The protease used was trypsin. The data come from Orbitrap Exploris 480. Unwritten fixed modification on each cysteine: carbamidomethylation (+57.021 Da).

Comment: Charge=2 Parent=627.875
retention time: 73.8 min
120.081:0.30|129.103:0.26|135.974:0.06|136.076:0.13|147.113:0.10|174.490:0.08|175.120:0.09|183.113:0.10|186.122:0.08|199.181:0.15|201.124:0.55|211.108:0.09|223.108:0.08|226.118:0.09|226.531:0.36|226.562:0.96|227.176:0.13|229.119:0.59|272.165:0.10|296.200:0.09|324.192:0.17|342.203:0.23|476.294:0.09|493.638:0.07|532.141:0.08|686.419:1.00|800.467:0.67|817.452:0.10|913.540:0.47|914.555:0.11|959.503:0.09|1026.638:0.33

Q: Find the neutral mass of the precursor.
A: The calculation (m/z − 1.00728) × 2 returns 1253.735 Da.

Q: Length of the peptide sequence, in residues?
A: 11 amino acid residues.

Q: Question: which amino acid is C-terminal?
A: R, that is, arginine.

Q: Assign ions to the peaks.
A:
m/z 686.419: y6
m/z 800.467: y7
m/z 229.119: b2
m/z 201.124: a2
m/z 913.540: y8
m/z 1026.638: y9
m/z 342.203: b3
m/z 324.192: b3-H2O
m/z 199.181: internal LL-CO
m/z 227.176: internal LL
m/z 211.108: b2-H2O
m/z 175.120: y1

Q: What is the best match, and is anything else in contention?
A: EVLLNPLTISR
Conf.: very high, 99%